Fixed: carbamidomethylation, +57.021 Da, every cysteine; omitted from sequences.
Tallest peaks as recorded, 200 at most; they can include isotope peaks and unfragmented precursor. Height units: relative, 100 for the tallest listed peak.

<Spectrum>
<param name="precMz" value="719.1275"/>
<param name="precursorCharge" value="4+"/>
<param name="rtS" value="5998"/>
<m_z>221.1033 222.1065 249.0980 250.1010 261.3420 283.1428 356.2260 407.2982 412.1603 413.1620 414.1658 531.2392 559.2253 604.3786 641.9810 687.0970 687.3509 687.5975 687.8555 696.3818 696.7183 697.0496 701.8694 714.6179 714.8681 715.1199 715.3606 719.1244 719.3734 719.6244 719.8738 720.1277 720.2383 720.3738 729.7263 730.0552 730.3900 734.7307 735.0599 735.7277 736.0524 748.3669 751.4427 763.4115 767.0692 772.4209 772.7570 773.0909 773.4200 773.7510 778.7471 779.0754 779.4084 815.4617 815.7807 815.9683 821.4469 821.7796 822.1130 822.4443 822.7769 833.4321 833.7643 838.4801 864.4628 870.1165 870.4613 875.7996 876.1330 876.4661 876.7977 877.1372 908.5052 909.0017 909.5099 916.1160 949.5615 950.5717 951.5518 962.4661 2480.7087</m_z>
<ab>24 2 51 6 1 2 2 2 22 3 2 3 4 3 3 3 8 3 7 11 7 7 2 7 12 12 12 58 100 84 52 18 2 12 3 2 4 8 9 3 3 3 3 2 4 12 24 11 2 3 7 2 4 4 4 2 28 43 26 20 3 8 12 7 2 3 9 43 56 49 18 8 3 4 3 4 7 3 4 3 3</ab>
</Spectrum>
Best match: [-17.0265]-QHYFIDRDGEIFRYVLSFLRTSK (99%)
Formula: C134H197N35O36
Calculated mass: 2872.4660 Da
Precursor mass error: +5.2 ppm
From protein: BTB/POZ domain-containing protein KCTD15 (KCTD15, Q96SI1)
Location: 99-121
Organism: Homo sapiens
Residues the ladder does not order: Q1-H2, R7-D8, G9-E10, I11-V15, L19-K23
Fragment ions: 221.1033 [a2]; 222.1065 [a2 isotope]; 249.0980 [b2]; 250.1010 [b2 isotope]; 412.1603 [b3]; 413.1620 [b3 isotope]; 559.2253 [b4]; 604.3786 [y5]; 696.3818 [y17^3+]; 696.7183 [y17^3+ isotope]; 697.0496 [y17^3+ 2nd isotope]; 714.6179 [parent-H2O^4+]; 714.8681 [parent-NH3^4+]; 715.1199 [parent-NH3^4+ isotope]; 719.1244 [parent^4+]; 719.3734 [parent^4+ isotope]; 719.6244 [parent^4+ 2nd isotope]; 719.8738 [parent^4+ 3rd isotope]; 734.7307 [y18^3+]; 735.0599 [y18^3+ isotope]; 751.4427 [y6]; 772.4209 [y19^3+]; 772.7570 [y19^3+ isotope]; 773.0909 [y19^3+ 2nd isotope]; 773.4200 [y19^3+ 3rd isotope]; 815.4617 [y13^2+]; 815.9683 [y13^2+ isotope]; 821.4469 [y20^3+]; 821.7796 [y20^3+ isotope]; 822.1130 [y20^3+ 2nd isotope]; 822.4443 [y20^3+ 3rd isotope]; 838.4801 [y7]; 875.7996 [y21^3+]; 876.1330 [y21^3+ isotope]; 876.4661 [y21^3+ 2nd isotope]; 876.7977 [y21^3+ 3rd isotope]; 908.5052 [y15^2+]; 909.0017 [y15^2+ isotope]; 909.5099 [y15^2+ 2nd isotope]; 951.5518 [y8]

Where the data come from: In terms of species, the sample is from Homo sapiens. Sample details: strain: U2OS; treatment: hydroxyurea; time: 24 h; extract: His10-SUMO-2 conjugate purification (denaturing). The digesting enzyme was trypsin. The experiment used HCD for fragmentation.